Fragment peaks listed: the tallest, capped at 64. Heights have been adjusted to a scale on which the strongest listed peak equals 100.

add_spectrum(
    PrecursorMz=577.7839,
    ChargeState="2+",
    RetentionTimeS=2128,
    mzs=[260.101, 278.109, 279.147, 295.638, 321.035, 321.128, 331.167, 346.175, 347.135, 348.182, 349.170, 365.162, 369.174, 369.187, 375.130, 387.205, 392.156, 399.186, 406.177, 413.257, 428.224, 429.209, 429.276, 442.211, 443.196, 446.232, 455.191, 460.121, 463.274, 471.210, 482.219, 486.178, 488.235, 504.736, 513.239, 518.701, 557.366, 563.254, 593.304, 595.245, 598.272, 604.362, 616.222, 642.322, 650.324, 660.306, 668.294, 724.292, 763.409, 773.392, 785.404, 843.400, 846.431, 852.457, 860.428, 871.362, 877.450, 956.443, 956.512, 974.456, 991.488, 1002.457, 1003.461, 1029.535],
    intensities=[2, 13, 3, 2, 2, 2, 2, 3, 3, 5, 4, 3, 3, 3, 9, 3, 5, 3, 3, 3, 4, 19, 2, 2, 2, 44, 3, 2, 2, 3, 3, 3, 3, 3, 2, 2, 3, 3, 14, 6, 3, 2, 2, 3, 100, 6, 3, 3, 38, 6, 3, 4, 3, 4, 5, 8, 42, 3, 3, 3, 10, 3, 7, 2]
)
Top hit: YNNLGFPSSR
Confidence in the match: firm
PTMs: none; Formula: C51H75N15O16; Calculated monoisotopic mass: 1153.5516 Da; Mass error: +1.4 ppm; Explained intensity: 66%; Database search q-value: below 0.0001; From protein: Cathepsin D (CTSD, A0A673W671); Location: 56-65; Measured neutral mass: 1153.553 Da; Residues the ladder does not order: P7-R10
Peaks accounted for: 260.101 = b2-H2O, 278.109 = b2, 331.167 = y3-H2O, 375.130 = b3-NH3, 392.156 = b3, 428.224 = y4-H2O, 429.209 = y4-NH3, 446.232 = y4, 593.304 = y5, 650.324 = y6, 763.409 = y7, 860.428 = y8-NH3, 877.450 = y8, 974.456 = y9-NH3, 991.488 = y9

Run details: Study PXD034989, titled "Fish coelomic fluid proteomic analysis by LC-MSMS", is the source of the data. The proteins underwent trypsin digestion. These spectra were measured on timsTOF Pro.